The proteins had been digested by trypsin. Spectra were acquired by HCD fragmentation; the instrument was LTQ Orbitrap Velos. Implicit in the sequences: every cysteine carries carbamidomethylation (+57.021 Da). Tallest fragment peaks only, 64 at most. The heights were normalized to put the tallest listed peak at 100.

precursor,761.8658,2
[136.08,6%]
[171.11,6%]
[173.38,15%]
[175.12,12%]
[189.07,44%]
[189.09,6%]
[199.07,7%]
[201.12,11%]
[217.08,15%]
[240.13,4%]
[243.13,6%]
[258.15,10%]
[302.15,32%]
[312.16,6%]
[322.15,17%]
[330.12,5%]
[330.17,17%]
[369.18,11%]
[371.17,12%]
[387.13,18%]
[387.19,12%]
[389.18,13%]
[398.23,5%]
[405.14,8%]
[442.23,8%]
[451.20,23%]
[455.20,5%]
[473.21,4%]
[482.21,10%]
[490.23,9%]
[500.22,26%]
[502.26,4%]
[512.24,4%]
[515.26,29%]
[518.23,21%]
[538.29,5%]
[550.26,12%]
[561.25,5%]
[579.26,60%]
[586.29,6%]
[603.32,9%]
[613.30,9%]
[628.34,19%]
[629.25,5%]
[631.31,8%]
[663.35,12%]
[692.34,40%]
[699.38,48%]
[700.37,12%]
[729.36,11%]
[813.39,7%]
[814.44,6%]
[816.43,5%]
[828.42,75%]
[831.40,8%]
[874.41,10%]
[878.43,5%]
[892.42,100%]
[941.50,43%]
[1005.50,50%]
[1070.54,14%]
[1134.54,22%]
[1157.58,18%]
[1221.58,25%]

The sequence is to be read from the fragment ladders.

The precursor at m/z 761.8658 with charge 2+ has a neutral mass of 1521.717 Da.

Start at 19.018 (water plus a proton) and follow the y series from the C-terminus:
y1 175.12: +156.10 = R
y2 322.15: +147.03 = M(+15.99)
y3 451.20: +129.05 = E
y4 579.26: +128.06 = Q
y5 692.34: +113.08 = L/I
y7 892.42: +200.08 = perhaps A + E (order unknown)
y8 1005.50: +113.08 = L/I
y9 1134.54: +129.04 = E
y10 1221.58: +87.04 = S
MH+ exceeds the last y ion by 301.14, corresponding to a gap of unknown composition

b-ion series, N-terminus onward, starting at 1.007 (a proton):
b2 189.07: +188.06 = perhaps G + M, or S + T (order unknown)
b3 302.15: +113.08 = L/I
b4 389.18: +87.03 = S
b5 518.23: +129.05 = E
b6 631.31: +113.08 = L/I
b8 831.40: +200.09 = perhaps A + E (order unknown)

Reading, N- to C-terminus: [188.06]LSEL[200.09]LQEM[Oxidation]R (unresolved stretches are given as masses). L stands for leucine or isoleucine, which have the same mass.

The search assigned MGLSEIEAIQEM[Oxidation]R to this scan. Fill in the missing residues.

MG weighs 188.062, for the gap of 188.06.
EA weighs 200.080, for the gap of 200.09.
The peptide's calculated mass is 1521.717 Da.

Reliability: 99%
Annotation: internal GL 171.11, y1 175.12, b2 189.07, internal SE-CO 189.09, internal SE-H2O 199.07, internal LS 201.12, internal SE 217.08, internal EI 243.13, b3 302.15, internal LSE-H2O 312.16, y2 322.15, internal LSE 330.17, b4-H2O 371.17, internal QEM[Oxidation]-H2O 387.13, b4 389.18, internal QEM[Oxidation] 405.14, internal EAIQ 442.23, y3 451.20, a5 490.23, b5-H2O 500.22, y4-CH4SO 515.26, b5 518.23, y4-H2O 561.25, y4 579.26, a6 603.32, b6-H2O 613.30, y5-CH4SO 628.34, b6 631.31, y5 692.34, y6-CH4SO 699.38, b8-H2O 813.39, y7-CH4SO 828.42, b8 831.40, y7-H2O 874.41, y7 892.42, y8-CH4SO 941.50, y8 1005.50, y9-CH4SO 1070.54, y9 1134.54, y10-CH4SO 1157.58, y10 1221.58